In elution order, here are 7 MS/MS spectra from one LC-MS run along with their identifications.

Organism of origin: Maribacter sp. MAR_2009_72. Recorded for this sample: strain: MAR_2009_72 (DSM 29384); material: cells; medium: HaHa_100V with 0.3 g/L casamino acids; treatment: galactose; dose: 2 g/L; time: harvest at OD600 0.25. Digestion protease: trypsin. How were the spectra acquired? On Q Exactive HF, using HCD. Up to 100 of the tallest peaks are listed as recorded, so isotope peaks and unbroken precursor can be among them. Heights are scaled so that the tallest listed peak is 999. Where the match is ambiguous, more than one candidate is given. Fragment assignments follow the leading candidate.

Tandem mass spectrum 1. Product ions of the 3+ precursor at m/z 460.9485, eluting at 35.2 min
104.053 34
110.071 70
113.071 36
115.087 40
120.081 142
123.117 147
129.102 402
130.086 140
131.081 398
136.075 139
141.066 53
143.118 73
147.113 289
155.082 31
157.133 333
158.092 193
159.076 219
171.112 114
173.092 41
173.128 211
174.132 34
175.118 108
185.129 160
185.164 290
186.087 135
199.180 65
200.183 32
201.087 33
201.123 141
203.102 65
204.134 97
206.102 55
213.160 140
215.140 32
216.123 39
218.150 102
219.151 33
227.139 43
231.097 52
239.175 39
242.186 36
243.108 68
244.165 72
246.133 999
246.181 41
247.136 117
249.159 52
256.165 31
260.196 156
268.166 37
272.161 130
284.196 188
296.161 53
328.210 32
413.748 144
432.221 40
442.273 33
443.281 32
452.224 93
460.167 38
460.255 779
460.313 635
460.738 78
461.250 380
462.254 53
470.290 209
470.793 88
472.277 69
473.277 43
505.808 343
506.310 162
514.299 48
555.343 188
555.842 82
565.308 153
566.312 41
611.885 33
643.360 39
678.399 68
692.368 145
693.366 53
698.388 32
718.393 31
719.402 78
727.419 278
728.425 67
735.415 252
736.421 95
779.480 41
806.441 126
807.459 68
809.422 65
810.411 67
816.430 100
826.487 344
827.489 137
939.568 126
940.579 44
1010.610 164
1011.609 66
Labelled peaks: y1 at 147.113, y2 at 204.134, y5 at 514.299, y7 at 727.419, y8 at 826.487, y8^2 at 413.748, y9 at 939.568, y9^2 at 470.290, y10 at 1010.610, y10^2 at 505.808, y12^2 at 611.885, b2 at 159.076, b3 at 272.161, b6 at 555.343, y1-H2O at 129.102, y1-NH3 at 130.086, b2-H2O at 141.066, a2 at 131.081, a3 at 244.165, int. AIV at 284.196, y9^2 isotope at 470.793, y10^2 isotope at 506.310, y7 isotope at 728.425, y8 isotope at 827.489, y9 isotope at 940.579, y10 isotope at 1011.609
Matches:
- SAIVAIVGRPNVGK, 99%
Matched intensity: 34%
Residues the ladder does not order: S1-A2, G8-R9, P10-V12

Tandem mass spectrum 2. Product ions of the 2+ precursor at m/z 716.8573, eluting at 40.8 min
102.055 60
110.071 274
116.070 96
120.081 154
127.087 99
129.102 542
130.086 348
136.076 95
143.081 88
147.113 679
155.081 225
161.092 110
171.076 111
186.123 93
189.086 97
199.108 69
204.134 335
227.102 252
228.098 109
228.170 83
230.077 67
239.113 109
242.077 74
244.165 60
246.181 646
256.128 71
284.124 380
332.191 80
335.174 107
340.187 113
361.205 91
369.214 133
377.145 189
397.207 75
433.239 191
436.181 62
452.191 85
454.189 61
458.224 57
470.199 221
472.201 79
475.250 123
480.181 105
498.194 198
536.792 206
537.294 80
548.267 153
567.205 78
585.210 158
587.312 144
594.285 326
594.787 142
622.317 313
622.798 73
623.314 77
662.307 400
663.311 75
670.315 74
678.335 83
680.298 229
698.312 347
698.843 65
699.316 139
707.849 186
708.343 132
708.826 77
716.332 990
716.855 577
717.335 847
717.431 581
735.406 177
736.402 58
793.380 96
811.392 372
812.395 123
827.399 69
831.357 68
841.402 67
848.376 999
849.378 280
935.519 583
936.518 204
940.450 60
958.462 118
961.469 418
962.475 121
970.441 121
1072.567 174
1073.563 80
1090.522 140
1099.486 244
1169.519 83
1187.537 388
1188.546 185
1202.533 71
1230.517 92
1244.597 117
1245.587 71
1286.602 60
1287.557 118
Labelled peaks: y1 at 147.113, y2 at 246.181, y3 at 361.205, y4 at 475.250, y5 at 622.317, y6 at 735.406, y8 at 935.519, y9 at 1072.567, y9^2 at 536.792, y10^2 at 587.312, b5 at 498.194, b7 at 698.312, b8 at 811.392, b9 at 958.462, b11 at 1187.537, b12 at 1286.602, y1-H2O at 129.102, y1-NH3 at 130.086, y2-H2O at 228.170, y4-NH3 at 458.224, b3-H2O at 242.077, b5-H2O at 480.181, b7-H2O at 680.298, b8-H2O at 793.380, b9-H2O at 940.450, b11-H2O at 1169.519, a5 at 470.199, a7 at 670.315, parent-H2O^2 at 707.849, parent^2 at 716.855, int. ND at 230.077, int. TH at 239.113, int. FND at 377.145, Imm-H at 110.071, Imm-F at 120.081, y9^2 isotope at 537.294, b7 isotope at 699.316, b8 isotope at 812.395, y8 isotope at 936.518, y9 isotope at 1073.563, b11 isotope at 1188.546
Matches:
- GSDTHSLIFNDVK, 99%
Matched intensity: 46%
Residues the ladder does not order: G1-D3, S6-L7

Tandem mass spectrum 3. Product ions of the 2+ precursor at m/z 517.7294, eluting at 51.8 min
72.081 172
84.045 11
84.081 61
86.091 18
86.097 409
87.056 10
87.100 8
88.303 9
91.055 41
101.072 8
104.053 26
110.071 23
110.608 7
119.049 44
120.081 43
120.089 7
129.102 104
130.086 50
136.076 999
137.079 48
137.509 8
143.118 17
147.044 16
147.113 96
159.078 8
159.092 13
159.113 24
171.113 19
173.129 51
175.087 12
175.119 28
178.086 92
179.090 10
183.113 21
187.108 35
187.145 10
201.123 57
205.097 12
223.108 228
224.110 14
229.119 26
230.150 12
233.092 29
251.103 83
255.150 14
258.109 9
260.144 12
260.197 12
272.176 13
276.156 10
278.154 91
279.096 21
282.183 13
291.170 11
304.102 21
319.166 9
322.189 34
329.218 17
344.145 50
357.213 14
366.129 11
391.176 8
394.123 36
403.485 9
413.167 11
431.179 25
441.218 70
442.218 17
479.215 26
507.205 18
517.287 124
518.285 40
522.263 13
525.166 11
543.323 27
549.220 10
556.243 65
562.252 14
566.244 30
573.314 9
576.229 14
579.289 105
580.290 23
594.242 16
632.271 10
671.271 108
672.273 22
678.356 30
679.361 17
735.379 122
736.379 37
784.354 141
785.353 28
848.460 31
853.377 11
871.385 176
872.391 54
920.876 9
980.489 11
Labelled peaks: y1 at 147.113, y2 at 278.154, y3 at 441.218, y4 at 556.243, y5 at 671.271, y6 at 784.354, y7 at 871.385, b2 at 251.103, b4 at 479.215, b5 at 594.242, y1-H2O at 129.102, y1-NH3 at 130.086, y2-H2O at 260.144, y7-H2O at 853.377, b2-H2O at 233.092, b5-H2O at 576.229, a2 at 223.108, a5 at 566.244, int. SL-CO at 173.129, int. SL-H2O at 183.113, int. SL at 201.123, int. LD at 229.119, int. DY at 279.096, int. LDD at 344.145, int. DDY at 394.123, int. SLDD at 431.179, int. LDDY at 507.205, int. DDYM at 525.166, Imm-K-NH3 at 84.081, Imm-L/I at 86.097, Imm-M at 104.053, Imm-Y at 136.076, Imm-L/I isotope at 87.100, Imm-Y isotope at 137.079, a2 isotope at 224.110, y3 isotope at 442.218, y5 isotope at 672.273, y6 isotope at 785.353, y7 isotope at 872.391
Matches:
- YSLDDYMK, 99%
Matched intensity: 68%
Source protein: Cell division protein FtsZ (ftsZ, A0ABY0U3A0)
Residues the ladder does not order: none

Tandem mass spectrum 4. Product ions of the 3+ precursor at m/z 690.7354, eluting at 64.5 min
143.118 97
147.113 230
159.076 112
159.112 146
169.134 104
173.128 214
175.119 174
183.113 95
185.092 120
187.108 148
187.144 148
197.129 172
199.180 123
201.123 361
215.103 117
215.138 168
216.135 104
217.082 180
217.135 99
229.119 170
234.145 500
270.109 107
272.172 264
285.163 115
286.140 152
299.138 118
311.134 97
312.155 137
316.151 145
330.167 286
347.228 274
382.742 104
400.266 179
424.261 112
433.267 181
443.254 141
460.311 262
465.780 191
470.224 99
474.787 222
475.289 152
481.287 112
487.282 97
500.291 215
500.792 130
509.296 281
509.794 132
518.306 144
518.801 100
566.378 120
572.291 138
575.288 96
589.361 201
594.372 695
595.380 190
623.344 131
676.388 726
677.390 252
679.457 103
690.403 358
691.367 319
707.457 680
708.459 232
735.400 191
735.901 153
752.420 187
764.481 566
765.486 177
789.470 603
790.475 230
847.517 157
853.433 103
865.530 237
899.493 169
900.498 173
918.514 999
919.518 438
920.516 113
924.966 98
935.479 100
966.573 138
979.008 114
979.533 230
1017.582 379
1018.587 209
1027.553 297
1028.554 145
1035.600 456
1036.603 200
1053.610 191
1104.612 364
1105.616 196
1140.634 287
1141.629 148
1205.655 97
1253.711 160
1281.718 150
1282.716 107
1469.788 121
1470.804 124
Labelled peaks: y1 at 147.113, y2 at 234.145, y3 at 347.228, y4 at 460.311, y5 at 589.361, y6 at 676.388, y7 at 789.470, y8 at 918.514, y9 at 1017.582, y9^2 at 509.296, y10 at 1104.612, y11 at 1205.655, b3 at 285.163, b5 at 481.287, b6 at 594.372, b7 at 707.457, b8 at 764.481, b8^2 at 382.742, b9 at 865.530, b9^2 at 433.267, b10 at 966.573, b11 at 1053.610, b13 at 1281.718, y2-H2O at 216.135, y8-H2O at 900.498, y9-H2O^2 at 500.291, b9-H2O at 847.517, b9-H2O^2 at 424.261, b10-H2O^2 at 474.787, b11-H2O at 1035.600, b11-H2O^2 at 518.306, a6 at 566.378, a7 at 679.457, int. GT at 159.076, int. SV-CO at 159.112, int. PV-CO at 169.134, int. IS-CO at 173.128, int. IS-H2O at 183.113, int. SV at 187.108, int. PV at 197.129, int. IS at 201.123, int. SE at 217.082, int. VE at 229.119, int. EIS-H2O at 312.155, int. SVE at 316.151, int. EIS at 330.167, int. ISEL at 443.254, b10-H2O^2 isotope at 475.289, y9-H2O^2 isotope at 500.792, y9^2 isotope at 509.794, b6 isotope at 595.380, y6 isotope at 677.390, b7 isotope at 708.459, b8 isotope at 765.486, y7 isotope at 790.475, y8 isotope at 919.518, y8 2nd isotope at 920.516, y9 isotope at 1018.587, b11-H2O isotope at 1036.603, y10 isotope at 1105.616, b13 isotope at 1282.716
Matches:
- AGRPVLIGTTSVEISELLSK, 99%
Matched intensity: 71%
Residues the ladder does not order: A1-R3, P4-V5

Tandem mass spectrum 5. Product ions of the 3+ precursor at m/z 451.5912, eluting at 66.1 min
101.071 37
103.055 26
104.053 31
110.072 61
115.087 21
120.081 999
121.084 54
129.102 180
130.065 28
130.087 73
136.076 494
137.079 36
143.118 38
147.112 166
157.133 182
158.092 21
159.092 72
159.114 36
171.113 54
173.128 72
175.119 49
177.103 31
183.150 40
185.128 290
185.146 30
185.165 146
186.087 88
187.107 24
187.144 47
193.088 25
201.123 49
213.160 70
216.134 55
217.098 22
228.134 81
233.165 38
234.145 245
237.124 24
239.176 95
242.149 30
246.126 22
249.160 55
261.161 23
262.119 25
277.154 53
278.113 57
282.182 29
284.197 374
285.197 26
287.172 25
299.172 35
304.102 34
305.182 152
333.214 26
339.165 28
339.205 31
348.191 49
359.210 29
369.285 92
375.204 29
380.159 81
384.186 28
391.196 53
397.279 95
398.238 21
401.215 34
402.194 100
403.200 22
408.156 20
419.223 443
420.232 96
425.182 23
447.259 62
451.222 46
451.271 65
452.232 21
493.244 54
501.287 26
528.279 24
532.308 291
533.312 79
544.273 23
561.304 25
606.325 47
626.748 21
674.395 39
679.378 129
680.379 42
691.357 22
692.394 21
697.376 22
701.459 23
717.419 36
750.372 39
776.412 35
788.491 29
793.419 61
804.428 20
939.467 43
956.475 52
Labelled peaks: y1 at 147.112, y2 at 234.145, y3 at 305.182, y4 at 419.223, y5 at 532.308, y6 at 679.378, y7 at 793.419, y8 at 956.475, b2 at 185.128, b3 at 284.197, b4 at 397.279, b6 at 674.395, y1-H2O at 129.102, y1-NH3 at 130.087, y2-H2O at 216.134, y3-H2O at 287.172, y4-H2O at 401.215, y4-NH3 at 402.194, y8-NH3 at 939.467, b7-NH3 at 804.428, a2 at 157.133, a4 at 369.285, int. AV-CO at 143.118, int. NA-CO at 158.092, int. AV at 171.113, int. VI-CO at 185.165, int. NA at 186.087, int. VI at 213.160, int. LN at 228.134, int. FL-CO at 233.165, int. IY-CO at 249.160, int. FL at 261.161, int. NF at 262.119, int. IY at 277.154, int. YN at 278.113, int. LNA at 299.172, int. NFL at 375.204, int. IYN at 391.196, int. YNF at 425.182, int. AVIY at 447.259, Imm-F at 120.081, Imm-Y at 136.076, Imm-F isotope at 121.084, Imm-Y isotope at 137.079, b3 isotope at 285.197, y4-NH3 isotope at 403.200, y5 isotope at 533.312, y6 isotope at 680.379
Matches:
- LAVIYNFLNASK, 99%
Matched intensity: 75%
Residues the ladder does not order: L1-A2

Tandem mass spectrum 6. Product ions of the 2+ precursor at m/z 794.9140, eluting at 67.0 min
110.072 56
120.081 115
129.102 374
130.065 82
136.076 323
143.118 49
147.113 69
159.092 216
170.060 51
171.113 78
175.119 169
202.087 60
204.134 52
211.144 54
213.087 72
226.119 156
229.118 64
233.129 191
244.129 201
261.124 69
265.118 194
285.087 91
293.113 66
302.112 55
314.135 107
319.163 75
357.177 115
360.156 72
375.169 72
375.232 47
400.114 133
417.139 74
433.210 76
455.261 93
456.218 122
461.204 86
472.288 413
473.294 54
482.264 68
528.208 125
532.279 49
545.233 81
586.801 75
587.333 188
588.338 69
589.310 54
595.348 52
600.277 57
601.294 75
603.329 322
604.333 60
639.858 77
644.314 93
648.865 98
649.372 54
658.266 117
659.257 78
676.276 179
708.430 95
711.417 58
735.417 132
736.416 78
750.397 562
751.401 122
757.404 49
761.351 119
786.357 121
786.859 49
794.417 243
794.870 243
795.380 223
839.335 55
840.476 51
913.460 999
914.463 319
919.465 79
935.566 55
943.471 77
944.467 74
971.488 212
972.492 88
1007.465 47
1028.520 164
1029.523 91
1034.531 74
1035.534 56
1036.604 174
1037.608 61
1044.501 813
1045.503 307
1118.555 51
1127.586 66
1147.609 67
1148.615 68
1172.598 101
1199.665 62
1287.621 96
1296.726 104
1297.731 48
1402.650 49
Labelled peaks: y1 at 147.113, y4 at 482.264, y5 at 595.348, y6 at 708.430, y8 at 935.566, y9 at 1036.604, y10 at 1199.665, y11 at 1296.726, y11^2 at 648.865, b2 at 293.113, y1-H2O at 129.102, y11-H2O^2 at 639.858, a2 at 265.118, Imm-F at 120.081, Imm-Y at 136.076, y11^2 isotope at 649.372, y9 isotope at 1037.608, y11 isotope at 1297.731
Matches:
- YEPYTNILITSFK, 90%
Matched intensity: 16%
Residues the ladder does not order: Y1-E2, N6-I7, T10-F12
Likely co-fragmented peptide: GITNLHVPSDIIIDASM[Oxidation]PAMIR, charge 3, m/z 794.08; its peaks: b2 at 171.113, y1 at 175.119, y5 at 587.333, b7 at 735.417, y9 at 1007.465, b10 at 1034.531, b11 at 1147.609

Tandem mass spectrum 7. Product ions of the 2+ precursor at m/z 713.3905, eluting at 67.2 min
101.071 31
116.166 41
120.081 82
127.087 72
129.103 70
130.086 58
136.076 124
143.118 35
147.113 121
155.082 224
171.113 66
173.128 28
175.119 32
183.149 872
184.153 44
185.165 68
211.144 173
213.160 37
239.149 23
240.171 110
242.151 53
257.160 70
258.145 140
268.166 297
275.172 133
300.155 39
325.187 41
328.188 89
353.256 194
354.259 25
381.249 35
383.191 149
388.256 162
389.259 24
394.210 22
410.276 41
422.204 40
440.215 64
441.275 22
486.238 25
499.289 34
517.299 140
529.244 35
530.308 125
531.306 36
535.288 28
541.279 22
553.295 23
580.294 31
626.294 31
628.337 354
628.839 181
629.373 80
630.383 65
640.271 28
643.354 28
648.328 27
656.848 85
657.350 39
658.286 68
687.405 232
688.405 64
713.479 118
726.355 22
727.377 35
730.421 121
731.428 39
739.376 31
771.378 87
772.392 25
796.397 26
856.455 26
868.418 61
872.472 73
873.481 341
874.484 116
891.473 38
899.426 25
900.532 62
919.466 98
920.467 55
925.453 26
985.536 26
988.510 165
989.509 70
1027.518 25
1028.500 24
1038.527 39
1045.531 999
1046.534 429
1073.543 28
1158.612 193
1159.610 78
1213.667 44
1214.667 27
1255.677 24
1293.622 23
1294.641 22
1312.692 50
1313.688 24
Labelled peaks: y1 at 147.113, y2 at 275.172, y3 at 388.256, y4 at 517.299, y6 at 687.405, y7 at 873.481, y8 at 988.510, y9 at 1045.531, y10 at 1158.612, y11 at 1255.677, y11^2 at 628.337, y12 at 1312.692, y12^2 at 656.848, b2 at 171.113, b3 at 268.166, b4 at 381.249, b6 at 553.295, b7 at 739.376, b8 at 796.397, b10 at 1038.527, y1-H2O at 129.103, y1-NH3 at 130.086, y2-H2O at 257.160, y2-NH3 at 258.145, y4-H2O at 499.289, y7-NH3 at 856.455, y9-H2O at 1027.518, y9-NH3 at 1028.500, y12-NH3^2 at 648.328, b6-H2O at 535.288, b9-H2O at 891.473, a2 at 143.118, a3 at 240.171, a4 at 353.256, int. GP-CO at 127.087, int. GP at 155.082, int. PI-CO at 183.149, int. PI at 211.144, int. IQ at 242.151, int. GLE at 300.155, int. GPIG at 325.187, int. PIGD at 383.191, int. WGLE at 486.238, int. PIGDWG at 626.294, Imm-Q at 101.071, int. PI-CO isotope at 184.153, a4 isotope at 354.259, y3 isotope at 389.259, y11^2 isotope at 628.839, y12^2 isotope at 657.350, y6 isotope at 688.405, y7 isotope at 874.484, y8 isotope at 989.509, y9 isotope at 1046.534, y10 isotope at 1159.610, y12 isotope at 1313.688
Matches:
- LGPIGDWGLEIQK, 99%
Matched intensity: 76%
Source protein: Ferredoxin--NADP reductase (SAMN05192540_0396, A0A1H4JJD0)
Residues the ladder does not order: none
Likely co-fragmented peptide: FEFRPLEPGYGLTVGNALR, charge 3, m/z 712.71; its peaks: y1 at 175.119, y5 at 530.308, y6 at 629.373, y7 at 730.421, y9 at 900.532, b7 at 919.466, b9 at 1073.543, b11 at 1293.622